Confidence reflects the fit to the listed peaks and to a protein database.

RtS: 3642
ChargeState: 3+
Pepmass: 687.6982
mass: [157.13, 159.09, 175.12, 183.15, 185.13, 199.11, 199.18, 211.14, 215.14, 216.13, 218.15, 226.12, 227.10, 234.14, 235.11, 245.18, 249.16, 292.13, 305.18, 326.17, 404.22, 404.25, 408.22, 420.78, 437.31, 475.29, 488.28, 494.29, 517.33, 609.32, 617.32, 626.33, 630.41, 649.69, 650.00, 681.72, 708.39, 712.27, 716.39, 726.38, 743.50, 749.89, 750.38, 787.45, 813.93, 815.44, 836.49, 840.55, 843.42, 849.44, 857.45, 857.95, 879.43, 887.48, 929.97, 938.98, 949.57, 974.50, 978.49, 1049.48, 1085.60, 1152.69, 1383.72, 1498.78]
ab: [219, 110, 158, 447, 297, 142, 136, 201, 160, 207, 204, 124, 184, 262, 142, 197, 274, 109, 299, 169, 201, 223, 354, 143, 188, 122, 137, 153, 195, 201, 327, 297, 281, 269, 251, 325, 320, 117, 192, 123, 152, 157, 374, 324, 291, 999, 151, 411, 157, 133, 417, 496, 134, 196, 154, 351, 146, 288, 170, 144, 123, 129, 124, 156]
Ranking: {"IAYSKDFE[Carbamidomethyl]TLKVDFLSK": 0.50, "IAYSKD[Carbamidomethyl]FETLKVDFLSK": 0.15, "IAYSK[Carbamidomethyl]DFETLKVDFLSK": 0.10, "other": 0.25}
Same sequence; the site is what is uncertain.
Observed mass: 2060.073 Da
Peak identities, assuming the first:
- 234.14: y(2)
- 494.29: y(4)
- 609.32: y(5)
- 708.39: y(6)
- 836.49: y(7)
- 949.57: y(8)
- 475.29: y(8)++
- 1383.72: y(11)
- 1498.78: y(12)
- 749.89: y(12)++
- 813.93: y(13)++
- 857.45: y(14)++
- 938.98: y(15)++
- 626.33: y(15)+++
- 974.50: y(16)++
- 650.00: y(16)+++
- 185.13: b(2)
- 216.13: y(2)-H2O
- 929.97: y(15)-H2O++
- 157.13: a(2)
- 857.95: y(14)++ isotope

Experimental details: Sample organism: Mus musculus. The sample: material: neutrophils; treatment: fMLP; bait GST-Rac1-G15A; extract: GST-Rac1-G15A pull-down, high-pH reversed-phase fractions. The digestion used trypsin. The spectra come from Orbitrap Fusion Lumos, and fragmentation was by HCD.